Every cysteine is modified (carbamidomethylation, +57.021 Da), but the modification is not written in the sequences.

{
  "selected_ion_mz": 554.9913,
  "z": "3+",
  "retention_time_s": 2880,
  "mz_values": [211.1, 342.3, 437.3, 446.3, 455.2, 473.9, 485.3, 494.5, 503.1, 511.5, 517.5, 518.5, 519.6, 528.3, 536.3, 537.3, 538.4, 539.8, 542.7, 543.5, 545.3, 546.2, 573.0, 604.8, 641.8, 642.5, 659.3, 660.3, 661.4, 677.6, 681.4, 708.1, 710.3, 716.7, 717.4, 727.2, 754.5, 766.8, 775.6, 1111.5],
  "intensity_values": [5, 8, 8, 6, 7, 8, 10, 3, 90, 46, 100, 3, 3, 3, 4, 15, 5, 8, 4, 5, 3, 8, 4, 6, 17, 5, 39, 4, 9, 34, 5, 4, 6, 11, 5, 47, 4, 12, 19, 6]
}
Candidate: LPVAYDIHGNKIPIL, 0.50 or LPVAYDIHGNKIPLL, 0.50
The I/L forms fit the peaks equally well.
Neutral mass: 1661.952 Da
Annotated peaks for the first candidate: 517.5 is y14^3, 503.1 is y9^2, 727.2 is y13^2, 511.5 is b14^3, 659.3 is b6, 677.6 is y12^2, 775.6 is y14^2, 641.8 is y11^2, 766.8 is b14^2 or y14-18^2, 485.3 is y13^3, 661.4 is b12^2, 437.3 is y4-18, 473.9 is b13^3, 342.3 is y3, 604.8 is b11^2, 211.1 is b2, 660.3 is b6 M+1, 754.5 is y7

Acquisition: Sample: Verticillium longisporum. Conditions of this sample: strain: Vl43; material: culture supernatant (exoproteome); medium: simulated xylem medium; time: 4 days in test medium after 4 days pre-culture. Proteins were proteolysed with trypsin. Fragmentation: CID; instrument: LTQ Orbitrap Velos. Expect fragment mass errors of up to 0.5 m/z.